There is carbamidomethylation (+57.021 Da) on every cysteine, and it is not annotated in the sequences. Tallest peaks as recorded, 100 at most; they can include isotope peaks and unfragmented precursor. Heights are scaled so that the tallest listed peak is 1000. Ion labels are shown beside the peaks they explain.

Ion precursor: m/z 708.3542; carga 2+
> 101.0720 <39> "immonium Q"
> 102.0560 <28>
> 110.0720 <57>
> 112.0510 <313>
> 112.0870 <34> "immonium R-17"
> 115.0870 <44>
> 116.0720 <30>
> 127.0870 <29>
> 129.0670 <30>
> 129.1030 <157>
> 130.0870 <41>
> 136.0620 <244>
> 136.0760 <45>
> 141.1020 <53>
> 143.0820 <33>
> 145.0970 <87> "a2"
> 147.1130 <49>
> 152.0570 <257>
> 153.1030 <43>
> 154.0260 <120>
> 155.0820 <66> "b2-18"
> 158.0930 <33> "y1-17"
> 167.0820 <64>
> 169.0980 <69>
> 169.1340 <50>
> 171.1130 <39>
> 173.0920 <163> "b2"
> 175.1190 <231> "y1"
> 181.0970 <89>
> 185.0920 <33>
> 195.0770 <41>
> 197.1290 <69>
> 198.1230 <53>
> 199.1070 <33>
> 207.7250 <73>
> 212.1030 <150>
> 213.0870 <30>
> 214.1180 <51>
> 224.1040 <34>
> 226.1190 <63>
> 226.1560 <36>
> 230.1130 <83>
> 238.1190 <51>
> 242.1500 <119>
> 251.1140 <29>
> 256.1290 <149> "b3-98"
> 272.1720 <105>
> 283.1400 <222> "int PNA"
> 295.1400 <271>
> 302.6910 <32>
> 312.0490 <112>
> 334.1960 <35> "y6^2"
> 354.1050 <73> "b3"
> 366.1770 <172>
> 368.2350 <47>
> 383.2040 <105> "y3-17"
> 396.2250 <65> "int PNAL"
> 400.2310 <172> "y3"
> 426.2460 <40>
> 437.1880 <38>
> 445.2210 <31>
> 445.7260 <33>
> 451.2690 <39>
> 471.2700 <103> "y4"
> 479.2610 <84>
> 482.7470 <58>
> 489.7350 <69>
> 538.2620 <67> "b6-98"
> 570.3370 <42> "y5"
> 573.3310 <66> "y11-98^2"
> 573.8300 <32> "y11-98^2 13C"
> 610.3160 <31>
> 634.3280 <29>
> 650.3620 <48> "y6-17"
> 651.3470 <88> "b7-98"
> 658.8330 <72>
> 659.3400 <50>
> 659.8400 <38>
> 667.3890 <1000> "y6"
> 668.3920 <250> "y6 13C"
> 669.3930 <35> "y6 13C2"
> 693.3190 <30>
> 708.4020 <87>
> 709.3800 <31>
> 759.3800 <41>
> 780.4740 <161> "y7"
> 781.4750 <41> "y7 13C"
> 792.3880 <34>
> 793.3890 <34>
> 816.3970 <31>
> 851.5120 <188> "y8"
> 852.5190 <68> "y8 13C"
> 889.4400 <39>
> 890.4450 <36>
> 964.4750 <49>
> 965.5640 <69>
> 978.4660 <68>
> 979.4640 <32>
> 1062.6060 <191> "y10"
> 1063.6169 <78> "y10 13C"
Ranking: {"TAT[+79.9663]PNALPVAPQR": "99%"}
Elemental formula: C58H99N18O21P; Calculated mass: 1414.6970 Da; Mass error: -2.2 ppm; Share of listed intensity explained: 45%; Cleavages seen: 9 of 12; Protein match: Nucleoporin Pom152 (NCU10747, A7UWA2); Protein positions: 28-40; Measured neutral mass: 1414.694 Da; Order not shown by the fragments: T1-A2, P4-N5, P11-Q12

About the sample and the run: This one is from Neurospora crassa. Experimental condition: strain: FGSC 2489; genotype: wild type; medium: Vogel's salts, pre-grown on 2% sucrose; treatment: cellobiose; dose: 0.5%; time: 2 minute; extract: IMAC phosphopeptide enrichment. Enzyme: trypsin. Instrument of acquisition: Q Exactive.